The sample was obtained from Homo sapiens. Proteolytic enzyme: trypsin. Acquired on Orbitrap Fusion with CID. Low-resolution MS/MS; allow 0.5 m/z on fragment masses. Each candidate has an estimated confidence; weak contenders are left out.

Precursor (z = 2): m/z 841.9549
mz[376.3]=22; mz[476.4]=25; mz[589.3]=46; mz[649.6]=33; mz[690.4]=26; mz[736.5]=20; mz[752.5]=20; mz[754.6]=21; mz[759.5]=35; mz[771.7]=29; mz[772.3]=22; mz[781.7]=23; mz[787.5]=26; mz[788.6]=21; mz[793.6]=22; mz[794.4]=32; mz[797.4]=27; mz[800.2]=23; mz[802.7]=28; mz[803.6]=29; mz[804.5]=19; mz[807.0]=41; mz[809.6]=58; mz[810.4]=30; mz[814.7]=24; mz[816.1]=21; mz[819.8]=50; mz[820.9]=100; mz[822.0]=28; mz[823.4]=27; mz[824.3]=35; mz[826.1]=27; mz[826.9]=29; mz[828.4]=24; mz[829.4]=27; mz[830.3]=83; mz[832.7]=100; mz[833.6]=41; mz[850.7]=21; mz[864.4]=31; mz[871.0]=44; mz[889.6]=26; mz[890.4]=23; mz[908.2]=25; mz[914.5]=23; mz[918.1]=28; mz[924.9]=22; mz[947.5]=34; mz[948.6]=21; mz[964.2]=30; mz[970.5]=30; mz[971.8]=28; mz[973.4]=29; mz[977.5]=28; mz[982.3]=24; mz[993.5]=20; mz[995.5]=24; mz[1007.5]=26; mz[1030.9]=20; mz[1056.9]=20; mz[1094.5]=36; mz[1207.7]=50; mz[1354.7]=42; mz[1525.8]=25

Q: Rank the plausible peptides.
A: (tmt)-VFLFGAETSQAQR
Confidence in the match: firm, 99%

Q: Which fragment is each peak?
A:
476.4 → b2
589.3 → y5 or b3
690.4 → y6
736.5 → b4
793.6 → b5
832.7 → parent-H2O++
864.4 → b6
947.5 → y9
948.6 → y9 isotope
993.5 → b7
1094.5 → y10
1207.7 → y11
1354.7 → y12

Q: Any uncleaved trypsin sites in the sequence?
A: None.

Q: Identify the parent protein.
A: Arf-GAP with Rho-GAP domain, ANK repeat and PH domain-containing protein 2 (ARAP2, Q8WZ64), residues 980 to 992.